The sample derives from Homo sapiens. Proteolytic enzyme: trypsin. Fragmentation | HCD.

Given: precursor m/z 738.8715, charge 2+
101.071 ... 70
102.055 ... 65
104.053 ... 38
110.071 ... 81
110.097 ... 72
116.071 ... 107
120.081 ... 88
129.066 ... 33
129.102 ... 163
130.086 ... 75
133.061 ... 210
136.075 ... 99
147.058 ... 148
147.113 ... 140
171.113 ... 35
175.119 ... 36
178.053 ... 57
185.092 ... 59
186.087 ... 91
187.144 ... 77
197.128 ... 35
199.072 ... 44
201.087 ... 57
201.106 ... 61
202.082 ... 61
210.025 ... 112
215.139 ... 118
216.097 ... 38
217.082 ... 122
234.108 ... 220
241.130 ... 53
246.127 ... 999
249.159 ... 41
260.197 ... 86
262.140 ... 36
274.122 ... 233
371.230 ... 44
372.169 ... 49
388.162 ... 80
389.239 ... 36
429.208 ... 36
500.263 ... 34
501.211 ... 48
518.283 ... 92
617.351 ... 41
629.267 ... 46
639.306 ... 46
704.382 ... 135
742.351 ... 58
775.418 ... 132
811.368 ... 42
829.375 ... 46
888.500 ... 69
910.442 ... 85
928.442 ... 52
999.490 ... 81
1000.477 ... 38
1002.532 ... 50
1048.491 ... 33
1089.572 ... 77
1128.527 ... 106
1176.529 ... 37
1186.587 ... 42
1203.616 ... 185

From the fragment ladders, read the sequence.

The neutral mass is 1475.728 Da for the 2+ precursor at m/z 738.8715.

Reading from the C-terminal end, the y series starts at water plus a proton (19.018):
y1 147.113: +128.095 = K
y2 260.197: +113.084 = L/I
y3 389.239: +129.042 = E
y4 518.283: +129.044 = E
y5 617.351: +99.068 = V
y6 704.382: +87.031 = S
y7 775.418: +71.036 = A
y8 888.500: +113.082 = L/I
y9 1002.532: +114.032 = N
y10 1089.572: +87.040 = S
y11 1203.616: +114.044 = N
From: last y ion; to: whole peptide (MH+); difference: 273.12 = a gap (could be C(+57.02) + L/I, or S + W, in either order)

b-ion series, N-terminus onward, starting at 1.007 (a proton):
b2 274.122: +273.115 = a gap (could be C(+57.02) + L/I, or S + W, in either order)
b3 388.162: +114.040 = N

What the steps support is {273.115}NSNLASVEELK; they leave the rest open. Read L as L or I.

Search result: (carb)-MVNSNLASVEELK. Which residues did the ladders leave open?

- (carb)-MV: calculated 273.115, observed 273.115
Whole peptide: calculated 1475.729 Da, measured 1475.728.

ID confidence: high, 99%
Marked peaks: y1 (147.113), y2 (260.197), y3 (389.239), y4 (518.283), y5 (617.351), y6 (704.382), y7 (775.418), y8 (888.500), y9 (1002.532), y10 (1089.572), y11 (1203.616), b2 (274.122), b3 (388.162), y1-H2O (129.102), y1-NH3 (130.086), y3-H2O (371.230), y4-H2O (500.263), y11-NH3 (1186.587), a1 (147.058), a2 (246.127), internal NS (202.082), internal NSNL (429.208), imm. E (102.055), imm. M (104.053)